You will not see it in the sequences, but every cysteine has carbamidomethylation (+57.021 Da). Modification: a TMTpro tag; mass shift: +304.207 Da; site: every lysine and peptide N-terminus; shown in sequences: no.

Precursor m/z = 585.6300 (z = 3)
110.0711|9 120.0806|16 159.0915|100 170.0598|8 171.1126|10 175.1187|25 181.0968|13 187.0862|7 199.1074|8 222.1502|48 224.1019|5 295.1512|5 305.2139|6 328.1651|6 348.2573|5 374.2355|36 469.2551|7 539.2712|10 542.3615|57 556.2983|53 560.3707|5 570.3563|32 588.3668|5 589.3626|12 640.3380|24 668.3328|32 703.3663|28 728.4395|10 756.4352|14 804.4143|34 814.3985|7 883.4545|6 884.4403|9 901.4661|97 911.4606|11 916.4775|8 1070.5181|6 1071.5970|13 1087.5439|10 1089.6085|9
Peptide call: S[+79.9663]PVWPTFPFHR 0.99
Monoisotopic mass: 1753.8666 Da; Matched intensity: 68%; Bonds covered: 6 of 10; Protein match: Cold shock domain-containing protein C2 (Csdc2, Q63430); Species: Rattus norvegicus; Observed mass: 1753.868 Da
Marked peaks: imm(H) = 110.07 | imm(F) = 120.08 | imm(W) = 159.09 | int(PT-CO) = 171.11 | y1+ = 175.12 | int(PT-H2O) = 181.10 | int(PT) = 199.11 | y2-NH3+ = 295.15 | cleaved tag = 305.21 | y4-NH3+ = 539.27 | y4+ = 556.30 | b3-H3PO4+ = 570.36 | a3+ = 640.34 | b3+ = 668.33 | y5+ = 703.37 | b4-H3PO4+ = 756.44 | y6+ = 804.41 | y7-H2O+ = 883.45 | y7-NH3+ = 884.44 | y7+ = 901.47 | y8-NH3+ = 1070.52 | y8+ = 1087.54

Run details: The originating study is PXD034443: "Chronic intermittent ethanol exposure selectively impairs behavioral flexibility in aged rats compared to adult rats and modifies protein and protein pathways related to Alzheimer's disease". Sample source (organism): Rattus norvegicus. The proteins had been digested by trypsin. The instrument was Q Exactive HF.